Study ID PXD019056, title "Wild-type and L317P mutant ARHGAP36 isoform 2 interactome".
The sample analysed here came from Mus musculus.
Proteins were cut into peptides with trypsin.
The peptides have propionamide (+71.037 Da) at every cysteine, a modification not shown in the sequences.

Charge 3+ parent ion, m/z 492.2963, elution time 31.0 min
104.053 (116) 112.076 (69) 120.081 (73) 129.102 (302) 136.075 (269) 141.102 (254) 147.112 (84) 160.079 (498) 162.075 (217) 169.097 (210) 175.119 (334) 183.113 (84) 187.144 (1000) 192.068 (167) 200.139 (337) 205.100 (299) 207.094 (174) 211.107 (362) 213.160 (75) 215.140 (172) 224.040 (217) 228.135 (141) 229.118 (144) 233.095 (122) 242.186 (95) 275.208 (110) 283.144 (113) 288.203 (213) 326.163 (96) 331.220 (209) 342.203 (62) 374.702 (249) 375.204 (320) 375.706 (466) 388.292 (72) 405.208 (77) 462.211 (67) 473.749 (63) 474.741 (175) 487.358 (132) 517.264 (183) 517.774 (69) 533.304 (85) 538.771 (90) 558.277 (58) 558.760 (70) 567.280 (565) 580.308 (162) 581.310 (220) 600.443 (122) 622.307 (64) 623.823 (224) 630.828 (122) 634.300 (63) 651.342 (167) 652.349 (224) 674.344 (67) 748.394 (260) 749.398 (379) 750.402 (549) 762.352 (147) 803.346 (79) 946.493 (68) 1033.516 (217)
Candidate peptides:
1. AYRDQQLLVLKK - very likely
Modifications: none; Mass error: +0.2 ppm; Bonds covered: 6 of 11; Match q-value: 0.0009; Protein: Acyl-CoA:lysophosphatidylglycerol acyltransferase 1 (Lpgat1, Q91YX5); Protein positions: 154-165; Observed mass: 1473.867 Da; Order taken from the database: A1-Q6
Peak identities:
104.053 (116)(?) 112.076 (69)(?) 120.081 (73)(?) 129.102 (302)(y1-H2O) 136.075 (269)(Y immonium) 141.102 (254)(?) 147.112 (84)(y1) 160.079 (498)(?) 162.075 (217)(?) 169.097 (210)(?) 175.119 (334)(?) 183.113 (84)(?) 187.144 (1000)(?) 192.068 (167)(?) 200.139 (337)(?) 205.100 (299)(?) 207.094 (174)(?) 211.107 (362)(?) 213.160 (75)(?) 215.140 (172)(?) 224.040 (217)(?) 228.135 (141)(?) 229.118 (144)(?) 233.095 (122)(?) 242.186 (95)(?) 275.208 (110)(y2) 283.144 (113)(?) 288.203 (213)(?) 326.163 (96)(?) 331.220 (209)(?) 342.203 (62)(?) 374.702 (249)(?) 375.204 (320)(?) 375.706 (466)(?) 388.292 (72)(y3) 405.208 (77)(?) 462.211 (67)(?) 473.749 (63)(?) 474.741 (175)(?) 487.358 (132)(y4) 517.264 (183)(?) 517.774 (69)(?) 533.304 (85)(?) 538.771 (90)(?) 558.277 (58)(?) 558.760 (70)(?) 567.280 (565)(?) 580.308 (162)(?) 581.310 (220)(?) 600.443 (122)(y5) 622.307 (64)(?) 623.823 (224)(?) 630.828 (122)(?) 634.300 (63)(?) 651.342 (167)(?) 652.349 (224)(?) 674.344 (67)(?) 748.394 (260)(?) 749.398 (379)(?) 750.402 (549)(?) 762.352 (147)(b6) 803.346 (79)(?) 946.493 (68)(?) 1033.516 (217)(?)